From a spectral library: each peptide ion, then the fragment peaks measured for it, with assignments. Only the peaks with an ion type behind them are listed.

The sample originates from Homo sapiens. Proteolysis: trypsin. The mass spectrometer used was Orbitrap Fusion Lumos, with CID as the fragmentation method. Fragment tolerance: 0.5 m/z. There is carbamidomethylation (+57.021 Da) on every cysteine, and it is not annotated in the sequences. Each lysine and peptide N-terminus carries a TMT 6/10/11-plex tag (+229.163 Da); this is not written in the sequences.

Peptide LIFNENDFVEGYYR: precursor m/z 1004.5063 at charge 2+
343.31	399	b1
456.29	538	b2
558.18	655	y4
603.47	284	b3
818.56	187	a5
933.41	999	y7
943.52	222	b6-NH3
1075.57	938	b7
1162.55	381	y9
1163.49	345	y9 iso1
1222.61	196	b8
1291.46	151	y10
1292.60	149	y10 iso1
1321.67	234	b9
1322.56	194	b9 iso1
1450.82	173	b10
1552.65	278	y12
Assignment confidence: firm

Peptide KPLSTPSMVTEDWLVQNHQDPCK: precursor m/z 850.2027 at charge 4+
376.24	171	y1
443.00	106	b4++
493.56	232	b5++
564.50	115	y7++
585.63	122	b7++
587.44	168	b1
633.33	999	y3
700.69	324	b9++
748.36	225	y4
827.25	275	y11++
873.23	704	b12++
876.43	148	y5
885.10	474	y12++
966.43	193	b13++
985.67	137	b5
1072.44	154	b15++
1193.33	80	b17++
Assignment confidence: firm

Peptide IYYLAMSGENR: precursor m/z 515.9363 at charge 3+
175.08	22	y1
281.63	65	y5++
289.20	51	y2
338.21	156	y6-H2O++
347.18	322	y6++
373.74	213	y7-H2O++
382.68	181	y7++
418.21	143	y3
419.18	22	y3 iso1
427.30	999	b5++
457.20	39	y4-H2O
475.20	829	y4
476.17	92	y4 iso1
492.84	759	b6++
509.95	344	prec-H2O+++
536.33	831	b7++
555.76	158	b8-H2O++
562.23	997	y5
563.23	101	y5 iso1
629.26	32	b9++
669.36	349	b3
670.36	54	b3 iso1
675.23	146	y6-H2O
676.15	35	y6-H2O iso1
693.30	474	y6
694.24	68	y6 iso1
746.33	115	y7-H2O
764.33	180	y7
765.30	20	y7 iso1
782.44	504	b4
783.40	87	b4 iso1
853.53	973	b5
854.53	143	b5 iso1
984.50	48	b6
Assignment confidence: firm

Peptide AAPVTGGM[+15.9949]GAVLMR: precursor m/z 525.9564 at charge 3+
175.08	73	y1
306.16	289	y2
372.23	114	b2
392.29	290	b7++
397.20	172	y7++
419.19	625	y3
420.15	106	y3 iso1
425.73	161	y8++
454.23	357	y9++
456.83	128	b8-H2O++
465.83	563	b8++
485.32	109	b9-H2O++
494.30	594	b9++
504.76	999	y10++
518.28	468	y4
519.21	69	y4 iso1
520.02	699	prec-H2O+++
568.33	561	b4
569.33	49	b4 iso1
579.36	986	b11++
589.32	116	y5
635.89	715	b12++
646.35	477	y6
647.31	85	y6 iso1
651.43	50	b5-H2O
669.42	335	b5
670.44	39	b5 iso1
701.43	281	b13++
708.44	42	b6-H2O
726.37	110	b6
783.45	141	b7
793.43	98	y7
850.41	83	y8
907.46	85	y9
Assignment confidence: firm